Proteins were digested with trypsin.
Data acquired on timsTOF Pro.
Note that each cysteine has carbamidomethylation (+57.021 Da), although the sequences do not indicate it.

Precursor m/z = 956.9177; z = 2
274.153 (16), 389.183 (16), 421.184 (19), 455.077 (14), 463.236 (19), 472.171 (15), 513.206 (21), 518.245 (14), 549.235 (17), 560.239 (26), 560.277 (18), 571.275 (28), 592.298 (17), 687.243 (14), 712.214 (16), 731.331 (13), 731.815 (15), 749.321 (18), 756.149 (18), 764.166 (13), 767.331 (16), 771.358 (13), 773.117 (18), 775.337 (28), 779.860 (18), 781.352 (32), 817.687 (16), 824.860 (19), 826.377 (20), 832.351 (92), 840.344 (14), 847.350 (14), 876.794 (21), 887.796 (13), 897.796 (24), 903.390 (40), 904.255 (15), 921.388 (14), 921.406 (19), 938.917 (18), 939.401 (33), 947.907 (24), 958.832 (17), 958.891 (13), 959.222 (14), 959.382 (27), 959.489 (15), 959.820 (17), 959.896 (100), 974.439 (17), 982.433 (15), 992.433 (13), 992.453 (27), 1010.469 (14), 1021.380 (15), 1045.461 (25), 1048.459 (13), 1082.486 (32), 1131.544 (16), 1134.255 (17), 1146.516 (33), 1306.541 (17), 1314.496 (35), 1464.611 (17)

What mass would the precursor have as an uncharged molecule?
1911.821 Da, found by subtracting 1.00728 from the m/z and multiplying the difference by 2.

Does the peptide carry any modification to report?
Negative.

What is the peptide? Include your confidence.
TYSVGVCTAAAGPEQGGCK
Confidence: 0.99

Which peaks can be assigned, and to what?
[(421.18, "y4"), (549.24, "y5"), (731.82, "y15++"), (749.32, "b7-H2O"), (767.33, "b7"), (775.34, "y7"), (781.35, "y16++"), (824.86, "y17++"), (832.35, "y8"), (903.39, "y9"), (921.41, "b9-H2O"), (939.40, "b9"), (947.91, "precursor-H2O++"), (974.44, "y10"), (992.45, "b10-H2O"), (1010.47, "b10"), (1045.46, "y11"), (1146.52, "y12"), (1306.54, "y13")]